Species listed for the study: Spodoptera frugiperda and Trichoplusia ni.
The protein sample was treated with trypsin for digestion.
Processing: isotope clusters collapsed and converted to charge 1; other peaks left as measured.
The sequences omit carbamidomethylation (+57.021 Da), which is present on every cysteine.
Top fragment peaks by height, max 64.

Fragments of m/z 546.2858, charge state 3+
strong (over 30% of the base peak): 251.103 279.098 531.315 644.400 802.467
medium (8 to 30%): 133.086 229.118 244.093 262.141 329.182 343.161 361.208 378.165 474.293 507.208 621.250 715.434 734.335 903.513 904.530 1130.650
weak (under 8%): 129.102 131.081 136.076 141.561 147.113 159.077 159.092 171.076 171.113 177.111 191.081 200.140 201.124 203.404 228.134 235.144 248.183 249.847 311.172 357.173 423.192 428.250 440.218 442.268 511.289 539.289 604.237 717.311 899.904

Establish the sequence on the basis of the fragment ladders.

The precursor ion (m/z 546.2858, charge 3+) has a neutral mass of 1635.836 Da.

Reading from the C-terminal end, the y series starts at water plus a proton (19.018):
y1 147.113: +128.095 = K
y2 262.141: +115.028 = D
y3 361.208: +99.067 = V
y4 474.293: +113.085 = L/I
y5 531.315: +57.022 = G
y6 644.400: +113.085 = L/I
y7 715.434: +71.034 = A
y8 802.467: +87.033 = S
y9 903.513: +101.046 = T
y11 1130.650: +227.137 = a gap consistent with A + R, or L/I + N, or Q + V
Whole peptide (MH+) minus the last y ion: 506.19 = residues not identified by this step

b ladder (N-terminus first), start = proton (1.007):
b2 279.098: +278.091 = a gap consistent with D + Y, or F + M, or M + M(+15.99)
b3 378.165: +99.067 = V
b4 507.208: +129.043 = E
b5 621.250: +114.042 = N
b6 734.335: +113.085 = L/I

That gives [gap 278.091]VENLTSALGLVDK; these steps do not settle the rest. Leu and Ile weigh the same, so both are written L.

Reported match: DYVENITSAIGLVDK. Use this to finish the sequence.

278.091 Da is DY, whose residues add up to 278.090.
The peptide's calculated mass is 1635.836 Da.

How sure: 0.99
Matched peaks: 129.102 [y_1-H2O]; 131.081 [int SA-CO]; 136.076 [immonium Y]; 147.113 [y_1]; 159.077 [int SA]; 171.113 [int IG]; 200.140 [int NI-CO]; 201.124 [int VE-CO]; 228.134 [int NI]; 229.118 [int VE]; 244.093 [int EN]; 251.103 [a_2]; 262.141 [y_2]; 279.098 [b_2]; 311.172 [int NIT-H2O]; 329.182 [int NIT]; 343.161 [int VEN]; 361.208 [y_3]; 378.165 [b_3]; 474.293 [y_4]; 507.208 [b_4]; 531.315 [y_5]; 621.250 [b_5]; 644.400 [y_6]; 715.434 [y_7]; 717.311 [b_6-NH3]; 734.335 [b_6]; 802.467 [y_8]; 903.513 [y_9]; 1130.650 [y_11]